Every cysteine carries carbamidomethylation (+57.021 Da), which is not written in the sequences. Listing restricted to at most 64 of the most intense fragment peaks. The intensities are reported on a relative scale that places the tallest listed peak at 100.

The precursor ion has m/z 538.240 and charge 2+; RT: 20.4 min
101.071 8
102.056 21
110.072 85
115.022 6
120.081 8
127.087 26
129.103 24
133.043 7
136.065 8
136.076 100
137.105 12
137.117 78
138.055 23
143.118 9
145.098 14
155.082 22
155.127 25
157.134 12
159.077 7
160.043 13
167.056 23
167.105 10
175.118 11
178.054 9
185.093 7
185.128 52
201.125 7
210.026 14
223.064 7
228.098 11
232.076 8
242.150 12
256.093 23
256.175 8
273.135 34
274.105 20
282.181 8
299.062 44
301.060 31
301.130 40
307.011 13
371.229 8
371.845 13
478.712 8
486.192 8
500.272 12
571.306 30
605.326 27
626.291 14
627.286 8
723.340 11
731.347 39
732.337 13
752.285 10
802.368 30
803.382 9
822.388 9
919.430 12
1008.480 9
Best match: DGTACAEVSR(+10) - 99%
Modified residues: a heavy SILAC label on R10
Molecular formula: C34[13C]6H68N10[15N]4O18S
Protein match: Lanosterol synthase (LSS, P48449)
Protein positions: 605-614
Order not fixed by the main ion series: D1-T3, V8-S9
Peak assignments:
102.056  immonium E
133.043  immonium C(cam)
185.128  y1
256.093  b3-H2O
274.105  b3
371.229  y3
500.272  y4
571.306  y5
731.347  y6
802.368  y7

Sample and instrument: Sample details: organism: Homo sapiens; hepatitis C virus; strain: Huh7.5; material: cell lysate streptavidin pull-down; extract: biotinylated proteins, streptavidin enrichment, in-gel trypsin digest. Cleavage enzyme: trypsin. Mass spectrometer: Q Exactive. Fragmentation method: HCD.